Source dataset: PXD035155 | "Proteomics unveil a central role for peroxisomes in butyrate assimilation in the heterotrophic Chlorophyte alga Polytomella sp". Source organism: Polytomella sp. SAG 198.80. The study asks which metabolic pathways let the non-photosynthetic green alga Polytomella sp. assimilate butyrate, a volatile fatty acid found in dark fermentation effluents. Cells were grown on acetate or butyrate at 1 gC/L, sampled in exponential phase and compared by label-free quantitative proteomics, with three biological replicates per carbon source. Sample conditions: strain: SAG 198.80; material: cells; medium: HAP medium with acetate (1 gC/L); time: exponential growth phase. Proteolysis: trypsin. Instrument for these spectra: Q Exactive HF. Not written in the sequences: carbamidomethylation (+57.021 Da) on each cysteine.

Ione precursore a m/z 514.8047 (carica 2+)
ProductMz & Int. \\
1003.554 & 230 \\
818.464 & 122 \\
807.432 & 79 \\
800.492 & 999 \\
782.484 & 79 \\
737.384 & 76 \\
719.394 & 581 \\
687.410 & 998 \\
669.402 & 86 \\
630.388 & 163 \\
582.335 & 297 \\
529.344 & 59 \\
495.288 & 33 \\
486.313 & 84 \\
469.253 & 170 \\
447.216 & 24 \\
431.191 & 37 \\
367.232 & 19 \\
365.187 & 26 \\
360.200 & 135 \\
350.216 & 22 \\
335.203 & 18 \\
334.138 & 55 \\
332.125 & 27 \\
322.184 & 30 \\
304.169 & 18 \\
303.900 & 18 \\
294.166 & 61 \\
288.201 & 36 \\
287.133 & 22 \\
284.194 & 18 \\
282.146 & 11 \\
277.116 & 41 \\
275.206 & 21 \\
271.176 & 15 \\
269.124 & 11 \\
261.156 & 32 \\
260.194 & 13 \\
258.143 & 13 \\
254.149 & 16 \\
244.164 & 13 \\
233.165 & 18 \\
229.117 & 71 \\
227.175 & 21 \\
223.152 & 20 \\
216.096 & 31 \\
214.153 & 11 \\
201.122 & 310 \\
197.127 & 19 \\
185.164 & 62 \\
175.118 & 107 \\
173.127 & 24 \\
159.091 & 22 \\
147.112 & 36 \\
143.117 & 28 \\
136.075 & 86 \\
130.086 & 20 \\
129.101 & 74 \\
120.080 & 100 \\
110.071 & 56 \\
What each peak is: 175.118: y(1) +R | 288.201: y(2) +I | 529.344: y(4) +QL | 630.388: y(5) +T | 687.410: y(6) +G | 800.492: y(7) +L | 229.117: b(2) +DI | 271.176: y(2)-NH3 | 669.402: y(6)-H2O | 335.203: y(6)-H2O^2+ | 782.484: y(7)-H2O | 201.122: a(2) | 227.175: IL internal | 269.124: GTQ-H2O internal | 284.194: ILG internal | 287.133: GTQ internal
Top candidate: DILGTQLIR
Conf.: 99%
Modified residues: none
Formula: C45H81N13O14
Calculated mass: 1027.6026 Da
Share of listed intensity explained: 51%
Backbone bonds with an ion: 6 of 8
Residues the ladder does not order: D1-I2, Q6-L7